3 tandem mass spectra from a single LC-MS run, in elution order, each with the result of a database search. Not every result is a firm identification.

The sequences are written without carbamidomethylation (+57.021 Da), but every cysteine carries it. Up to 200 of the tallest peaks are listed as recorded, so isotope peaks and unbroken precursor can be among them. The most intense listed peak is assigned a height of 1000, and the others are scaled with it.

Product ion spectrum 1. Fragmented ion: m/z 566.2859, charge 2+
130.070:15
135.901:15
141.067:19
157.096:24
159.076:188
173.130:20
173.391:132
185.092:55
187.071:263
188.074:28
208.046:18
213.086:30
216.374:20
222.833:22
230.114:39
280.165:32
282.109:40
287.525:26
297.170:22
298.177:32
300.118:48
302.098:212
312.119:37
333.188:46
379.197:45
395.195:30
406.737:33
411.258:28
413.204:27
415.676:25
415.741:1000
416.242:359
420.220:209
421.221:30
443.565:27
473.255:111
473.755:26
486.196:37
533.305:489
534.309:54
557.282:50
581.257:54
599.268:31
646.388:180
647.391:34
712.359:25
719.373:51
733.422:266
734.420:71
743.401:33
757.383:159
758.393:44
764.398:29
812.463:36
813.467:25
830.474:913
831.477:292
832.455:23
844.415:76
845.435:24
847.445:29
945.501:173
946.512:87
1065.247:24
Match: DADPSIISGTR 0.99
Molecular formula: C46H78N14O19 | Mass error: +0.4 ppm | Intensity explained: 84% | Termini: one end was not made by the enzyme
Explained peaks: 415.741: y8²⁺; 830.474: y8; 533.305: y5; 416.242: y8²⁺ 13C; 831.477: y8 13C; 733.422: y7; 187.071: b2; 302.098: b3; 420.220: y4; 159.076: a2; 646.388: y6; 945.501: y9; 473.255: y9²⁺; 946.512: y9 13C; 734.420: y7 13C; 185.092: internal-PS; 534.309: y5 13C; 581.257: b6-H2O; 557.282: prec-H2O²⁺; 300.118: internal-DPS; 333.188: y3; 282.109: internal-DPS-H2O; 812.463: y8-H2O; 647.391: y6 13C; 406.737: y8-H2O²⁺; 280.165: internal-PSI-H2O; 298.177: internal-PSI; 599.268: b6; 421.221: y4 13C; 213.086: internal-DP; 188.074: b2 13C; 411.258: internal-PSII; 413.204: internal-DPSI; 473.755: y9²⁺ 13C; 813.467: y8-H2O 13C; 712.359: b7; 157.096: internal-PS-CO

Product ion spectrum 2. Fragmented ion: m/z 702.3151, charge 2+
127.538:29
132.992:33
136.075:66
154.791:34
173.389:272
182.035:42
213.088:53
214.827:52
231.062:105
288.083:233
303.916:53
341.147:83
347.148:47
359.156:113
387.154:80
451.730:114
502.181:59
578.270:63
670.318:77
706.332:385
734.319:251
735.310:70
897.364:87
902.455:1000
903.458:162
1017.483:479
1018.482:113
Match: DDGVDPVGACVGSR 0.90
Molecular formula: C55H90N18O23S | Mass error: +0.7 ppm | Intensity explained: 71% | Termini: one end was not made by the enzyme
Explained peaks: 902.455: y9; 1017.483: y10; 706.332: y7; 288.083: b3; 903.458: y9 13C; 451.730: y9²⁺; 1018.482: y10 13C; 359.156: a4; 231.062: b2; 387.154: b4; 578.270: y5; 502.181: b5; 213.088: internal-DP

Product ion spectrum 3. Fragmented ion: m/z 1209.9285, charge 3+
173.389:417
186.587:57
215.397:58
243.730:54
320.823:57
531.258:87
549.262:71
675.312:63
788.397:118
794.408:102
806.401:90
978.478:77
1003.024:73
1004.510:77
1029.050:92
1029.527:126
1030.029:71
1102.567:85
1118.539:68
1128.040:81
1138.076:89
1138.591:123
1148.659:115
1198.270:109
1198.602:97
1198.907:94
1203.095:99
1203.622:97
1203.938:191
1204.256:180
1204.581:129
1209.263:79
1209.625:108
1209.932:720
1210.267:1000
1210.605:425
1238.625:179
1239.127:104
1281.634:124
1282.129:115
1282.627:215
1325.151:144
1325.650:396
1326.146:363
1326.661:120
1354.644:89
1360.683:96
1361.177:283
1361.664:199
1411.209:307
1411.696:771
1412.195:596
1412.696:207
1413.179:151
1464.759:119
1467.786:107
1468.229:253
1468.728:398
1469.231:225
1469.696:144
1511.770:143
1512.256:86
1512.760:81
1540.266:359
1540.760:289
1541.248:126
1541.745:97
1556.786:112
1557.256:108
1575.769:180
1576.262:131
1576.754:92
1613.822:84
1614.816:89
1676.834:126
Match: LYGGSAGSITASSAEAFGTGEVLAQ[Deamidated]AVQATHSFNQAK 0.20; alternatively LYGGSAGSITASSAEAFGTGEVLAQAVQATHSFNQ[Deamidated]AK 0.20; alternatively LYGGSAGSITASSAEAFGTGEVLAQAVQ[Deamidated]ATHSFNQAK 0.20; alternatively LYGGSAGSITASSAEAFGTGEVLAQAVQATHSFN[Deamidated]QAK 0.15; alternatively something else 0.25
The site of the modification is ambiguous.
Explained peaks under the best match: 1210.267: prec³⁺ 13C; 1411.696: y28²⁺; 1209.932: prec³⁺; 1412.195: y28²⁺ 13C; 1210.605: prec³⁺ 13C2; 1468.728: y29²⁺ 13C; 1325.650: y26²⁺; 1326.146: y26²⁺ 13C; 1540.266: y31²⁺; 1540.760: y31²⁺ 13C; 1361.177: y27²⁺; 1468.229: y29²⁺; 1469.231: y29²⁺ 13C2; 1412.696: y28²⁺ 13C2; 1203.938: prec-H2O³⁺; 1204.256: prec-NH3³⁺; 1575.769: y32²⁺; 1238.625: y24²⁺; 1511.770: y30²⁺; 1576.262: y32²⁺ 13C; 1204.581: prec-NH3³⁺ 13C; 1029.527: y20²⁺; 1138.591: y22²⁺; 788.397: b9-H2O; 1239.127: y24²⁺ 13C; 1203.095: y23²⁺; 1576.754: y32²⁺ 13C2; 806.401: b9; 531.258: b6-H2O; 978.478: b11; 549.262: b6; 1030.029: y20²⁺ 13C; 675.312: b8-H2O

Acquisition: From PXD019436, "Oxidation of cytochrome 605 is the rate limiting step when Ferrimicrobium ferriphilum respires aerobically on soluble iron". Taxonomy: Ferrimicrobium acidiphilum DSM 19497. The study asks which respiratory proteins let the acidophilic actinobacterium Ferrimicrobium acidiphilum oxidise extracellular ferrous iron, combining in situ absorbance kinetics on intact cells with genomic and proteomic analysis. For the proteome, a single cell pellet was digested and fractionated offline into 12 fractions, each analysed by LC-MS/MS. Recorded for this sample: run type: fraction series; strain: DSM 19497; material: cells; fraction: basic reverse phase fraction 03. Digestion: trypsin. The instrument was Orbitrap Fusion, and the fragmentation method was HCD.